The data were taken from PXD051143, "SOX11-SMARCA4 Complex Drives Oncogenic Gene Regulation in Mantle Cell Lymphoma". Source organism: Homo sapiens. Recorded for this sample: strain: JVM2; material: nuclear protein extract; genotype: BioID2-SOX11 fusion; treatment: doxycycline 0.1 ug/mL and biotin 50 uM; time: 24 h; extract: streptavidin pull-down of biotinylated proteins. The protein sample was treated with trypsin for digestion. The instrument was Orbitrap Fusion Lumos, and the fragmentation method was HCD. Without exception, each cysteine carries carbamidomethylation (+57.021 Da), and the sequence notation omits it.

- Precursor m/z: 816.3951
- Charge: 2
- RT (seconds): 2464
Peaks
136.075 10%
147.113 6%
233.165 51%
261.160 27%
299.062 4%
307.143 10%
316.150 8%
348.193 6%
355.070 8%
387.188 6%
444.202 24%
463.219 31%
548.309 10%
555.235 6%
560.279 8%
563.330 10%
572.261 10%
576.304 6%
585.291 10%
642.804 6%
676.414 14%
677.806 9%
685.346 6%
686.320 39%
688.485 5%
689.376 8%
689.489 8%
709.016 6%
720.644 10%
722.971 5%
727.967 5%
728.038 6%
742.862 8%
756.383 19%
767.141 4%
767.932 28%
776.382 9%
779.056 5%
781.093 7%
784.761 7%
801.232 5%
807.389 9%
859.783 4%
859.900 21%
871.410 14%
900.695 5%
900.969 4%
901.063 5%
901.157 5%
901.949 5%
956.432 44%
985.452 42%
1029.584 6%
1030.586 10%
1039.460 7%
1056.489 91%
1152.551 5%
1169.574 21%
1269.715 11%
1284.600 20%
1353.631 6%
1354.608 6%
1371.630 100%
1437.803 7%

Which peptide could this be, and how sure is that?
1. FISDIANDALQHCK [very strong]

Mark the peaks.
y1+ at 147.113, a2+ at 233.165, b2+ at 261.160, y2+ at 307.143, int. ISD at 316.150, b3+ at 348.193, int. SDIA at 387.188, y3+ at 444.202, b4+ at 463.219, a5+ at 548.309, y4-NH3+ at 555.235, y4+ at 572.261, b5+ at 576.304, y10++ at 585.291, y11++ at 642.804, y12-NH3++ at 677.806, y5+ at 685.346, y12++ at 686.320, y13++ at 742.862, y6+ at 756.383, precursor-H2O++ at 807.389, y7+ at 871.410, y8+ at 985.452, y9-NH3+ at 1039.460, y9+ at 1056.489, y10-NH3+ at 1152.551, y10+ at 1169.574, y11+ at 1284.600, y12-H2O+ at 1353.631, y12-NH3+ at 1354.608, y12+ at 1371.630

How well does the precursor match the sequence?
Error in ppm: -1.0 (calculated m/z 816.3959).

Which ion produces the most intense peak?
What appears at m/z 1371.630 is y12+, namely the last 12 residues (SDIANDALQHCK), charge 1+.